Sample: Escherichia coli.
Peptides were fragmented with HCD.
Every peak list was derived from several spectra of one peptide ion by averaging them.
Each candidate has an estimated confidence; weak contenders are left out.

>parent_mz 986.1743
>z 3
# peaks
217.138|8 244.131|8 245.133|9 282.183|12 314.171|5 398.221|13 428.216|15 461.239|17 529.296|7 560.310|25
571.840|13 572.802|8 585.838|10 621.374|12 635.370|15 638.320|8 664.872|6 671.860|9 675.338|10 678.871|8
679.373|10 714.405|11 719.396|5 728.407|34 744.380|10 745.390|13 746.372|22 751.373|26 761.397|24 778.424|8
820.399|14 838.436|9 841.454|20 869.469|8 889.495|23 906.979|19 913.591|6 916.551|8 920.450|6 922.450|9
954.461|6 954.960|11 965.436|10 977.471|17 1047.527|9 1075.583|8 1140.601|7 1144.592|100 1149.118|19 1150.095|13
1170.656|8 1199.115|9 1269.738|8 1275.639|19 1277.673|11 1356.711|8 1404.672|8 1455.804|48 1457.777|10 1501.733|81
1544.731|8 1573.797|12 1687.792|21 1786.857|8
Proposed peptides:
#1 AGIFRSEKPAIVGEPEMPSTIADVGQEK [99%]
PTMs: none; Elemental formula: C129H210N34O43S; Share of listed intensity explained: 66%; Backbone bonds with an ion: 14 of 27; Stretches of unproven order: A1-E7, P9-A10, G13-E14, S19-I21, G25-K28
Peaks accounted for: 282.183 is PAI internal, 461.239 is y4, 529.296 is b10²⁺, 560.310 is y5, 572.802 is y11²⁺, 585.838 is b11²⁺, 635.370 is b12²⁺, 638.320 is y12²⁺, 675.338 is y6, 719.396 is b14-H2O²⁺, 728.407 is b14²⁺, 744.380 is b7-NH3, 746.372 is y7, 751.373 is y14²⁺, 761.397 is b7, 841.454 is b16²⁺, 889.495 is b8, 906.979 is b17²⁺, 977.471 is y19-NH3²⁺, 1047.527 is y10, 1144.592 is y11, 1170.656 is b11, 1199.115 is b23²⁺, 1269.738 is b12, 1275.639 is y12, 1404.672 is y13, 1455.804 is b14, 1501.733 is y14, 1687.792 is y16, 1786.857 is y17